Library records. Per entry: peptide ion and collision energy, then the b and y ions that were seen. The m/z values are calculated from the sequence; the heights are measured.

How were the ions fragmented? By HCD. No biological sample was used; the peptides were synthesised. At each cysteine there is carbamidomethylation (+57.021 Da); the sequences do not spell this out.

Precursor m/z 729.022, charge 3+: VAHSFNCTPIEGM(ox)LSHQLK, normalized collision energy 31
147.113 100 y1
171.113 19 b2
260.197 15 y2
263.161 7 y4++
308.172 36 b3
388.255 17 y3
436.737 6 y7++
465.247 8 y8++
507.727 4 b9++
525.314 28 y4
529.769 1 y9++
542.272 24 b5
612.346 44 y5
634.837 36 y11++
656.315 29 b6
657.301 3 b12++
725.430 18 y6
730.818 1 b13++
872.466 9 y7
899.406 15 b16++
929.487 34 y8
963.435 3 b17++
1058.530 27 y9
1171.614 25 y10
1268.667 28 y11
1313.594 5 b12
1369.714 3 y12

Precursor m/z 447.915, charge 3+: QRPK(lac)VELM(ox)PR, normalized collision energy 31
136.589 4 y2++
175.119 100 y1
210.107 4 y3++
266.649 4 y4++
272.172 54 y2
285.167 24 b2
291.672 23 b4++
341.206 8 b5++
380.705 5 y6++
382.220 32 b3
419.207 21 y3
462.269 3 b7++
529.289 9 y8++
532.291 44 y4
582.336 21 b4
661.334 30 y5
681.404 12 b5
760.402 9 y6
810.447 11 b6

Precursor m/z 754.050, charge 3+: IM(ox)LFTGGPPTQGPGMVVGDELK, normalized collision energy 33
147.113 24 y1
260.197 26 y2
261.127 90 b2
374.211 47 b3
389.239 12 y3
504.266 8 y4
521.279 7 b4
522.773 29 y10++
561.288 66 y5
622.327 5 b5
660.356 75 y6
736.370 54 b7
759.425 53 y7
762.890 28 y15++
833.423 7 b8
890.465 18 y8
947.487 31 y9
1044.539 86 y10
1101.561 100 y11
1216.603 8 b12
1330.667 9 y13
1427.720 16 y14

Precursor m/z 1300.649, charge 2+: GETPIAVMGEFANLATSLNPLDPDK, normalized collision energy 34
147.113 29 y1
187.071 21 b2
262.140 28 y2
288.119 30 b3
359.193 100 y3
474.219 29 y4
684.356 90 y6
798.399 30 y7
799.402 37 b8
998.515 21 y9
1170.600 22 y11
1397.727 18 y13

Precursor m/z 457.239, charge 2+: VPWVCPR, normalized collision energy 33
175.119 17 y1
197.128 3 b2
272.172 100 y2
359.179 1 y5++
383.208 2 b3
407.705 22 y6++
432.202 11 y3
531.271 41 y4
717.350 49 y5
739.360 1 b6
814.403 11 y6

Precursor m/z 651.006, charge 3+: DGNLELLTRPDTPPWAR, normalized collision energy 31
173.056 19 b2
175.119 19 y1
265.148 3 y4++
287.099 64 b3
313.674 3 y5++
400.183 7 b4
432.235 1 y3
470.238 5 y8++
529.225 5 b5
529.288 6 y4
548.288 13 y9++
555.301 1 b10++
598.812 40 y10++
626.341 11 y5
655.354 60 y11++
711.896 94 y12++
727.389 23 y6
755.393 3 b7
760.391 1 b14++
776.418 100 y13++
832.960 50 y14++
842.416 2 y7
856.441 3 b8
889.981 7 y15++
939.468 21 y8
1012.542 1 b9
1095.569 1 y9
1224.622 1 b11

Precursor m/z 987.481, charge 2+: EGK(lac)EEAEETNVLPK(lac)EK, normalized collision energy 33
147.113 5 y1
276.155 5 y2
387.187 22 b3
476.271 8 y3
573.324 100 y4
645.273 6 b5
686.408 26 y5
899.520 5 y7
1000.567 9 y8
1129.610 12 y9
1258.652 6 y10
1329.690 7 y11

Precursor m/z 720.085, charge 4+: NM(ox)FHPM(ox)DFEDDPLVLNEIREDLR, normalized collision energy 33
175.119 12 y1
262.086 12 b2
288.203 100 y2
401.233 6 y6++
403.230 4 y3
409.154 2 b3
453.168 6 b7++
489.616 15 y12+++
522.775 5 y8++
546.213 9 b4
579.317 23 y9++
628.852 33 y10++
685.394 25 y11++
706.250 2 b11++
733.920 82 y12++
754.776 2 b12++
778.042 2 y19+++
791.433 15 y13++
848.947 19 y14++
905.328 8 b7
913.468 12 y15++
987.002 3 y16++
1044.516 5 y17++
1052.396 7 b8
1181.439 3 b9
1411.493 5 b11

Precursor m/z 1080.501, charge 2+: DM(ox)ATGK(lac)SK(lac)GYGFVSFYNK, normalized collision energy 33
147.113 29 y1
261.156 57 y2
263.070 82 b2
334.107 45 b3
424.219 64 y3
435.154 35 b4
492.176 12 b5
571.287 37 y4
658.320 100 y5
692.292 17 b6
757.388 49 y6
904.456 14 y7
961.478 47 y8
1036.462 8 b9
1124.541 34 y9
1181.563 78 y10
1381.679 34 y11
1468.711 61 y12
1725.848 20 y14